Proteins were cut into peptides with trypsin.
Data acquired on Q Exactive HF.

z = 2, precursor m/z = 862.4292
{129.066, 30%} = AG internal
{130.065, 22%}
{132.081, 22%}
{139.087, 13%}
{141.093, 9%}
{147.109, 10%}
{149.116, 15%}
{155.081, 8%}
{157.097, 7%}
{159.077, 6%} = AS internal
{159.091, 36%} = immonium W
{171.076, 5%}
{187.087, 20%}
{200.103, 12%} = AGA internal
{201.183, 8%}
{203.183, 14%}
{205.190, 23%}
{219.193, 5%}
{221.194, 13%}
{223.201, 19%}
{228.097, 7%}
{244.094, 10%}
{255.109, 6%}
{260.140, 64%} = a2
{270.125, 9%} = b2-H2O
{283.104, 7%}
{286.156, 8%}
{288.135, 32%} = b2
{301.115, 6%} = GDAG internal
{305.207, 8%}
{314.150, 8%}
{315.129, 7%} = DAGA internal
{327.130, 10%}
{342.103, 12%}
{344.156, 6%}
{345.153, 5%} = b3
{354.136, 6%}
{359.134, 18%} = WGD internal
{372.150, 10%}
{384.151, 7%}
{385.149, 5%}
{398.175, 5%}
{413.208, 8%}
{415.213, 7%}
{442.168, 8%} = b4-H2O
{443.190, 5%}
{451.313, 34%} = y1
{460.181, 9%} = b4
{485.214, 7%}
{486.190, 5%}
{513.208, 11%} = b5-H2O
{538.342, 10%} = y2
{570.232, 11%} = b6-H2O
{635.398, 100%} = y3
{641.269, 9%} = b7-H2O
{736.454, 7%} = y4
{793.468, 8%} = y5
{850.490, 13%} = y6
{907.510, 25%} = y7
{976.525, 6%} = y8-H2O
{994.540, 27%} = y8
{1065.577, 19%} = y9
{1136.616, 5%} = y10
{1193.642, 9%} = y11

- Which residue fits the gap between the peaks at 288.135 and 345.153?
  The gap equals 57.018 and corresponds to glycine (G), which has a residue mass of 57.021.

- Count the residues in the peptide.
  A total of 16 residues.

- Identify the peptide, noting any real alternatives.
    TWGDAGAASGGGTPSK[+304.2054] | near certain, 99%